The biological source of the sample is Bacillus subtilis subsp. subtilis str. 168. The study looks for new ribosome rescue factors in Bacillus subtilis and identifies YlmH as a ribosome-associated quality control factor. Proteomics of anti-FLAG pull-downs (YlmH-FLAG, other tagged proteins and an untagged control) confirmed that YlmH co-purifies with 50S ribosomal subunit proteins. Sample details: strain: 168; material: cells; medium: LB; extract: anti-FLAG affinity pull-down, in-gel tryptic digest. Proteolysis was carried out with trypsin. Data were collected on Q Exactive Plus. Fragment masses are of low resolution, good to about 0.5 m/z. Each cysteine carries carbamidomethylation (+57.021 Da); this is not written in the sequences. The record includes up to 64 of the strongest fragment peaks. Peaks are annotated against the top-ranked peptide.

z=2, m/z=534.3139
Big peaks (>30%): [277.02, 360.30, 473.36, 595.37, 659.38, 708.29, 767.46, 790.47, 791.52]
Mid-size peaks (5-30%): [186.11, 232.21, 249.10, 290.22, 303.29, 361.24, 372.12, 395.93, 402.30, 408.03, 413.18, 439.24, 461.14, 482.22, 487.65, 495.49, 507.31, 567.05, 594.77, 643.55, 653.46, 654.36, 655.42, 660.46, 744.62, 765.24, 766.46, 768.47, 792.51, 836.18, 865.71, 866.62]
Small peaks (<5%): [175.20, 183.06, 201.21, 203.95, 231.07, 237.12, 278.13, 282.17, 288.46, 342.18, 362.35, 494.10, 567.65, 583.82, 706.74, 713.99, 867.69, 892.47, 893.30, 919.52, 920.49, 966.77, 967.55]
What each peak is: 175.20 (y1) | 232.21 (y2) | 303.29 (y3) | 360.30 (y4) | 473.36 (y5) | 643.55 (y7) | 744.62 (y8) | 482.22 (b5) | 595.37 (b6) | 708.29 (b7) | 342.18 (y4-H2O) | 361.24 (y4 iso1)
Best hit: (-17.03)-QIVTGIIGAGR
Est. probability: 0.99
Mods: cyclisation to pyroglutamate on the N-terminus; Formula: C47H82N14O14; Calculated monoisotopic mass: 1066.6135 Da; Intensity explained: 32%; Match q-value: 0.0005; From protein: Uncharacterized oxidoreductase YrbE (yrbE, O05389); Position in protein: 4-14; Species: Bacillus subtilis